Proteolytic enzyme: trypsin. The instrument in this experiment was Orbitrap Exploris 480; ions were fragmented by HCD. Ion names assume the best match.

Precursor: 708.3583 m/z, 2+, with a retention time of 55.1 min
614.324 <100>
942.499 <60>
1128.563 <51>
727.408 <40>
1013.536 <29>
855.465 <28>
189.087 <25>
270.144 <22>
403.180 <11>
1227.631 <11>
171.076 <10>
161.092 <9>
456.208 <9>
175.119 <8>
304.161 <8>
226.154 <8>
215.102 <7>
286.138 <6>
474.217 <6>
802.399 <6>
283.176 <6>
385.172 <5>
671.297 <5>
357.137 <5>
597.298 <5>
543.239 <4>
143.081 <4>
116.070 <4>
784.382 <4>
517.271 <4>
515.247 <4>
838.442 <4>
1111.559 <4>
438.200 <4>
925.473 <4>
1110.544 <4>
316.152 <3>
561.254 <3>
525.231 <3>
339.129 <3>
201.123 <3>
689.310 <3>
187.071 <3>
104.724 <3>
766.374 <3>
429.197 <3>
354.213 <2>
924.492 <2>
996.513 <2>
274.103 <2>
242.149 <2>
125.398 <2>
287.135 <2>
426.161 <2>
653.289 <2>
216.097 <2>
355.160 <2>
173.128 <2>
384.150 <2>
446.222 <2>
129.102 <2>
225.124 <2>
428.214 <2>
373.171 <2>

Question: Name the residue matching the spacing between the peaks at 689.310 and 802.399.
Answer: The match is leucine or isoleucine (L/I): gap 113.089, residue mass 113.084.

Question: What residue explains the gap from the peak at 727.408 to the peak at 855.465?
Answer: The gap is 128.057, which matches glutamine (Q), residue mass 128.059.

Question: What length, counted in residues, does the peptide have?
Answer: Length: 13 residues.

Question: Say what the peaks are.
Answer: y(1) (175.119), y(2) (304.161), y(4) (517.271), y(5) (614.324), y(6) (727.408), y(7) (855.465), y(8) (942.499), y(9) (1013.536), y(10) (1128.563), y(11) (1227.631), b(2) (189.087), b(4) (403.180), b(5) (474.217), b(6) (561.254), b(7) (689.310), b(8) (802.399), y(2)-17 (287.135), y(5)-17 (597.298), y(7)-17 (838.442), y(8)-18 (924.492), y(8)-17 (925.473), y(9)-17 (996.513), y(10)-18 (1110.544), b(2)-18 (171.076), b(3)-18 (270.144), b(4)-18 (385.172), b(5)-18 (456.208), b(6)-18 (543.239), b(7)-18 (671.297), b(8)-18 (784.382), a(2) (161.092), a(5) (446.222), int TV-28 (173.128), int DA (187.071), int TV (201.123), int VD (215.102), int SQ (216.097), int QL (242.149), int DAS (274.103), int VDA (286.138), int TVD (316.152), int VDAS (373.171)

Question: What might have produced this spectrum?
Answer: STVDASQLPNVER
Confidence: 99%
Other possibilities: nothing close